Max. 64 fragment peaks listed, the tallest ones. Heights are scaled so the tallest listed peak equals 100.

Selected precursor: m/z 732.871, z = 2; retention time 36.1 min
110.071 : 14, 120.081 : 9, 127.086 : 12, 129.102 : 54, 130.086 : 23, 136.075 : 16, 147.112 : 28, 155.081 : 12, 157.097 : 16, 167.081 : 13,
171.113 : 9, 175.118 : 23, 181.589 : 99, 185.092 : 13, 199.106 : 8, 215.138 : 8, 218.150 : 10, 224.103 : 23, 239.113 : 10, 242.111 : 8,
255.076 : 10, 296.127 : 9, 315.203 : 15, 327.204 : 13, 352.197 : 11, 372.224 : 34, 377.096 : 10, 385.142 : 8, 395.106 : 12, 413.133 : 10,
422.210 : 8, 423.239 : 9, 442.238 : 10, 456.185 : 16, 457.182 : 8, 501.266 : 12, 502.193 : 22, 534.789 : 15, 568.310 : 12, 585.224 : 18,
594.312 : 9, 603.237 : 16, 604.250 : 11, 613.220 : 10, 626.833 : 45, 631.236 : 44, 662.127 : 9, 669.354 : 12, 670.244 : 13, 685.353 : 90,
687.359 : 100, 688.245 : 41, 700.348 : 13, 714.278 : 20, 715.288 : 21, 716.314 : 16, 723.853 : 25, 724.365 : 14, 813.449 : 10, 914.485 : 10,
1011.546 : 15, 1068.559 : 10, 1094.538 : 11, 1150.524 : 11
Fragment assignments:
- 147.112: y1 +K
- 218.150: y2 +A
- 315.203: y3 +P
- 372.224: y4 +G
- 501.266: y5 +E
- 685.353: y7 +PS
- 813.449: y8 +K
- 914.485: y9 +T
- 1011.546: y10 +P
- 1068.559: y11 +G
- 534.789: y11^2
- 626.833: y13^2 +PS
- 1150.524: b12
- 129.102: y1-H2O
- 130.086: y1-NH3
- 185.092: a2
- 724.365: prec-NH3^2
- 224.103: internal-PSG-H2O
- 242.111: internal-PSG
- 327.204: internal-PTK
- 568.310: internal-PSGPTK
Proposed peptide: [Gln->pyro-Glu]-QTPSGPTKPSEGPAK
Match confidence: high, 99%
Alternatives: nothing close
Calculated mass: 1463.7256 Da
Backbone bonds with an ion: 11 of 14
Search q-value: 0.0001
Source protein: Leiomodin-1 (LMOD1, P29536)
Protein positions: 294-308
Taxon: Homo sapiens
Residues the ladder does not order: Q1-T2, P3-S4, P9-S10

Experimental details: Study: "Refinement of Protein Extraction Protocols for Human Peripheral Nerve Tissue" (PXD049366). Taxon: Homo sapiens. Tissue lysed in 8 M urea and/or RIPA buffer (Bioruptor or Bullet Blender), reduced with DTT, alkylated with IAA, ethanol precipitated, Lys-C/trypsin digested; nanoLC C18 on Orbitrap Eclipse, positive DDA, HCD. The sample: material: sural nerve tissue, fresh frozen; extract: RIPA buffer then 8 M urea, Bullet Blender; dose: 10000 µg tissue. Proteins were subjected to digestion with trypsin. Mass spectrometer Orbitrap Eclipse, fragmentation HCD.